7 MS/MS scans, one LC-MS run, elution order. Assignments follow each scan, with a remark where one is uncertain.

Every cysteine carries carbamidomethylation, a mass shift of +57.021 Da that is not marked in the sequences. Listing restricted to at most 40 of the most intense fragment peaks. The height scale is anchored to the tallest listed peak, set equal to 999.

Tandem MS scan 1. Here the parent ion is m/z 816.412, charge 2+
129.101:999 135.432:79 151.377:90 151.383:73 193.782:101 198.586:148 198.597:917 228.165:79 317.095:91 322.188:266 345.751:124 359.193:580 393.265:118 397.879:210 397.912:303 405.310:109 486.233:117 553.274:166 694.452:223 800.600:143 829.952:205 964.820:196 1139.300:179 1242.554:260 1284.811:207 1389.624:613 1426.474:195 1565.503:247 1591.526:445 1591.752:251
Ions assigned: y3 (359.193); y5 (553.274); y12 (1242.554); y13 (1389.624); y1-H2O (129.101)
Best match: KIFTSESVGEGHPDK isolated at M+1
Confidence in the match: probable, 85%
Next best: other [outside chance, 15%]

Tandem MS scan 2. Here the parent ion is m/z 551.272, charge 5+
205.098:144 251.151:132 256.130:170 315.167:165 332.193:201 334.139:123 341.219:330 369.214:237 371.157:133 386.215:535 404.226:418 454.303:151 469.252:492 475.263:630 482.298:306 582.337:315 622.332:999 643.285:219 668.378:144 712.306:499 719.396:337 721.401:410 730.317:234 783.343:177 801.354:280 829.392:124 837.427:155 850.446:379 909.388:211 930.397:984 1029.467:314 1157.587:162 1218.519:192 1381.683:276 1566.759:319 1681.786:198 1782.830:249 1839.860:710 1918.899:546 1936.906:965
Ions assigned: y3 (332.193); y4 (469.252); y5 (582.337); y6 (719.396); y9 (1157.587); y11 (1381.683); y13 (1566.759); y14 (1681.786); y15 (1782.830); y16 (1839.860); y17 (1936.906); b3 (256.130); b4 (369.214); b5 (482.298); y3-NH3 (315.167); y17-H2O (1918.899); b7-H2O (668.378); a4 (341.219); a5 (454.303); internal-FG (205.098); internal-HL (251.151); internal-FGE (334.139); internal-PGTN[+0.9840] (371.157)
Best match: TGPIIFGEPGTN[+0.9840]GQHSFYQHLHQGK isolated at M+1
Confidence in the match: probable, 90%

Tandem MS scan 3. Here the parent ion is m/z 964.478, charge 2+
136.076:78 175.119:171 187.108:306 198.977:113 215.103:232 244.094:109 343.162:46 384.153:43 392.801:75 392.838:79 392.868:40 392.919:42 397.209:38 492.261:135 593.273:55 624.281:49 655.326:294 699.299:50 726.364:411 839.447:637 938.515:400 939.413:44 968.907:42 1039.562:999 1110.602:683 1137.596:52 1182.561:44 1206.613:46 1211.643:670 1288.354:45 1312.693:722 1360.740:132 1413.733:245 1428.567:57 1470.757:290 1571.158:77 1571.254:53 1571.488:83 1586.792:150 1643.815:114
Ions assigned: y1 (175.119); y4 (492.261); y5 (655.326); y6 (726.364); y7 (839.447); y8 (938.515); y9 (1039.562); y10 (1110.602); y11 (1211.643); y12 (1312.693); y13 (1413.733); y14 (1470.757); b2 (215.103); b4 (343.162); b8-H2O (699.299); a2 (187.108); internal-AGD (244.094); Imm-Y (136.076)
Best match: DVAGDGTTTATVLAYSMVR
Confidence in the match: secure, 99%

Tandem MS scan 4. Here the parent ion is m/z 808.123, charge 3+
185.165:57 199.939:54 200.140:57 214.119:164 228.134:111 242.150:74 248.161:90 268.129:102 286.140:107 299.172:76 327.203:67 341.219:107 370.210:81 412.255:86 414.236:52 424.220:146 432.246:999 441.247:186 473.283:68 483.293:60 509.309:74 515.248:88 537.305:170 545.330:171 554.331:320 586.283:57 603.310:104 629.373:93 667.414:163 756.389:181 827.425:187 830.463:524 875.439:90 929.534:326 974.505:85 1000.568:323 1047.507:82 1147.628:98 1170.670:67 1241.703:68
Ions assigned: y2 (248.161); y4 (432.246); y5 (545.330); y8 (830.463); y9 (929.534); y10 (1000.568); y11 (1170.670); y12 (1241.703); b3 (214.119); b4 (327.203); b5 (441.247); b6 (554.331); b7 (667.414); y4-H2O (414.236); b5-NH3 (424.220); b6-NH3 (537.305); internal-IN-CO (200.140); internal-IN (228.134); internal-AK[+42.0106] (242.150); internal-PST-H2O (268.129); internal-PST (286.140); internal-AIN (299.172); internal-INI (341.219); internal-AAIN (370.210); internal-AINI (412.255); internal-PSTTGA (515.248)
Best match: AAAINIIPSTTGAAK[+42.0106]AVGEVLPSTK
Confidence in the match: probable, 90%

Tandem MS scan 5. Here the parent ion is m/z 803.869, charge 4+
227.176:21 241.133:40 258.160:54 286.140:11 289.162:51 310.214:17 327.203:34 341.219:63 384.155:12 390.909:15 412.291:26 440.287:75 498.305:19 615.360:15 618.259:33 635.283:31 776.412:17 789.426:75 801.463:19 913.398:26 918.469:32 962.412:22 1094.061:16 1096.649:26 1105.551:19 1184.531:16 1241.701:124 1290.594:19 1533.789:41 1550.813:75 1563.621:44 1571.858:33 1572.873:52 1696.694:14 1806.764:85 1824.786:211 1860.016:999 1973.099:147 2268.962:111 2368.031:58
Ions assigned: y4 (498.305); y7 (789.426); y8 (918.469); y15 (1824.786); y19 (2268.962); y20 (2368.031); y20++ (1184.531); b5 (635.283); y15-H2O (1806.764); a2 (258.160); internal-VDA (286.140); internal-PIV (310.214)
Best match: WVDAYPIVSIEDPLDQNDWEGYAHITK and a calcium ion in place of two protons (+37.947 Da), position not fixed by the fragments
Confidence in the match: uncertain, 40%
Next best: other [uncertain, 60%]

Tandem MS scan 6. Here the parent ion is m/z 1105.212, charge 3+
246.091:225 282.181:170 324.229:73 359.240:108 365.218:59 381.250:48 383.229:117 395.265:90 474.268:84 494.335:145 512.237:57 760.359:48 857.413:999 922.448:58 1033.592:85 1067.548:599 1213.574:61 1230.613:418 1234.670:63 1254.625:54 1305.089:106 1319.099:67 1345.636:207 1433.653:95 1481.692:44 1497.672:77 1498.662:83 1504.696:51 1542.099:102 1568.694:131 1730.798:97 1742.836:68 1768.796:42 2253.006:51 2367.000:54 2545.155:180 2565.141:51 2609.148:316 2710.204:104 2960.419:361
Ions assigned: y3 (359.240); y4 (474.268); y7 (760.359); y8 (857.413); y10 (1067.548); y11 (1230.613); y12 (1345.636); y11-NH3 (1213.574); internal-IPI (324.229); internal-PIPG (365.218); internal-PIIA (395.265); internal-PIIAV (494.335); internal-PEGID (512.237)
Best match: M[+15.9949]NIPIIAVVDTNCNPEGIDYPIPGNDDAIR isolated at M+1
Confidence in the match: uncertain, 40%
Next best: other [uncertain, 60%]

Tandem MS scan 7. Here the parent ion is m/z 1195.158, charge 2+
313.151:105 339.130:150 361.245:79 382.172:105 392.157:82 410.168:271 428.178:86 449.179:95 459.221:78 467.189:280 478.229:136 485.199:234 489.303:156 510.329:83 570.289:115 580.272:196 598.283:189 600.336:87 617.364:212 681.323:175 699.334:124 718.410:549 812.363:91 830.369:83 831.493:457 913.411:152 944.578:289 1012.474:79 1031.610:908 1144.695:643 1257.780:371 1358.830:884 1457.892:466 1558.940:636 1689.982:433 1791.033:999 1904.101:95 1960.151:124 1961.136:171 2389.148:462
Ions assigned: y3 (361.245); y4 (489.303); y5 (617.364); y6 (718.410); y7 (831.493); y8 (944.578); y9 (1031.610); y10 (1144.695); y11 (1257.780); y12 (1358.830); y13 (1457.892); y14 (1558.940); y15 (1689.982); y16 (1791.033); y17 (1904.101); y18 (1961.136); b5 (428.178); b6 (485.199); b7 (598.283); b8 (699.334); b9 (830.369); y5-NH3 (600.336); b4-H2O (339.130); b5-H2O (410.168); b6-H2O (467.189); b7-H2O (580.272); b8-H2O (681.323); b9-H2O (812.363); b10-H2O (913.411); b11-H2O (1012.474); a7 (570.289); internal-GPSA (313.151); internal-TQQT (459.221)
Best match: DGPSAGITMTVTLLSLLTQQTIK isolated at M+1
Confidence in the match: secure, 99%

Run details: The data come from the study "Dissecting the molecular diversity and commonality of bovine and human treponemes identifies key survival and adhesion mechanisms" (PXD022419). Conditions of this sample: organism: Treponema phagedenis; material: cell pellet. Enzyme used for proteolysis: trypsin. The measurements were made on Q Exactive.